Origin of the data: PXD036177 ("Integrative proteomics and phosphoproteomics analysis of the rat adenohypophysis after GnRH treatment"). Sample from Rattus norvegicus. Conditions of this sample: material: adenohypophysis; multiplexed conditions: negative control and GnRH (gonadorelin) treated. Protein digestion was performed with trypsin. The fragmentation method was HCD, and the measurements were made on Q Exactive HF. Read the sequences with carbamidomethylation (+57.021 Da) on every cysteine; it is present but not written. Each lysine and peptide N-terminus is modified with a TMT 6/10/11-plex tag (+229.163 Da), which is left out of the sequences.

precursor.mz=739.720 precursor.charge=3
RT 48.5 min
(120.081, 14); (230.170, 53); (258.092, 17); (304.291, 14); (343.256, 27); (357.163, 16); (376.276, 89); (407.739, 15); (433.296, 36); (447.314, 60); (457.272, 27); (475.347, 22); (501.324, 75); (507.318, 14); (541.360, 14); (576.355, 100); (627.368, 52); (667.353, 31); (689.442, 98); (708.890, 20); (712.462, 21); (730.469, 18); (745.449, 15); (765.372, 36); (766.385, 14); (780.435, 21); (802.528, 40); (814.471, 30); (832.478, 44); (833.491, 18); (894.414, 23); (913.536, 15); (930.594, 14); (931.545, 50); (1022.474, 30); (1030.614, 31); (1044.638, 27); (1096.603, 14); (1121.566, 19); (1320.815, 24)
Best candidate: VSPNLPCVVQEGAMVMTR (prob. 0.90)
Mods: only the fixed ones
Chemical formula: C91[13C]4H162N25[15N]O28S3
Calculated monoisotopic mass: 2216.1319 Da
Explained intensity: 16%
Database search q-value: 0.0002
Protein: Pyrroline-5-carboxylate reductase 3 (Pycr3, Q5PQJ6)
Precursor neutral mass: 2216.138 Da
Residues whose order the peaks leave open: V1-N4, L5-V8, G12-R18
Annotation: y_7 (765.372); y_8 (894.414); y_9 (1022.474); b_4 (627.368); b_8 (1096.603); cleaved tag (230.170)